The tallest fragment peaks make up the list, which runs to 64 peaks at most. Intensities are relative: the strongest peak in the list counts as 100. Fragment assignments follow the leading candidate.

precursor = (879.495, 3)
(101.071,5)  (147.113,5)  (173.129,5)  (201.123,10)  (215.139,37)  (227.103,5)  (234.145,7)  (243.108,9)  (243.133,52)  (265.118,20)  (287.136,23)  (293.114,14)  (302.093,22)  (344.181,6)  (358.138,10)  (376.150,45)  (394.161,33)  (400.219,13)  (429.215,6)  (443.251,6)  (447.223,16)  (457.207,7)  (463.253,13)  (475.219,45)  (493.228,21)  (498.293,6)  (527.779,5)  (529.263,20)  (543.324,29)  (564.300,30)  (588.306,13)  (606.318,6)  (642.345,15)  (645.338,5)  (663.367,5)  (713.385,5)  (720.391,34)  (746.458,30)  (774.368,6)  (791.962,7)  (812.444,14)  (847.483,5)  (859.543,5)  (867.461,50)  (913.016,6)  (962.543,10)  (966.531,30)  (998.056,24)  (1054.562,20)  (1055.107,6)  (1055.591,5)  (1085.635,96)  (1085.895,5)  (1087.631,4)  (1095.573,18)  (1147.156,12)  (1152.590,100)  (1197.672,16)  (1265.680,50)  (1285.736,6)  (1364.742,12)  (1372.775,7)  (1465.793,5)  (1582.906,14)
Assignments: {"Q immonium": 101.071, "y1": 147.113, "a2": 215.139, "b2": 243.133, "internal-TGQ": 287.136, "b3": 344.181, "internal-TGQI": 400.219, "internal-PLSSL": 498.293, "b5": 529.263, "y10 2+": 543.324, "b6": 642.345, "b7": 713.385, "y7": 746.458, "y15 2+": 791.962, "b8": 812.444, "y16-NH3 2+": 847.483, "y8": 859.543, "y17 2+": 913.016, "y18 2+": 962.543, "y19 2+": 998.056, "b10": 1054.562, "y10": 1085.635, "y22 2+": 1147.156, "y23 2+": 1197.672, "y12": 1285.736, "y13": 1372.775, "y15": 1582.906}
Suggested sequence: IETGQIAVNQPLSSLPELPFGGIKK
Reliability: high
Calculated mass: 2635.4585 Da
Protein match: Succinate-semialdehyde dehydrogenase (BSQ49_09755, A0A3Q8CAE4)
Organism: Liquorilactobacillus hordei
Observed mass: 2635.463 Da
Looks chimeric with: EYTVLGEVFGVTTQSK (2+), giving y2 234.145, b2 293.114, b3 394.161, y4 463.253, b4 493.228, y5 564.300, y6 663.367, y7 720.391, y8 867.461, y9 966.531, y10 1095.573, y11 1152.590, y12 1265.680, y13 1364.742, y14 1465.793

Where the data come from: Experimental condition: organism: Liquorilactobacillus hordei; strain: TMW 1.1822; material: whole culture cells; treatment: none (single culture); time: 10 hour; medium: water kefir medium. enzyme=trypsin. Instrument: Q Exactive HF, HCD.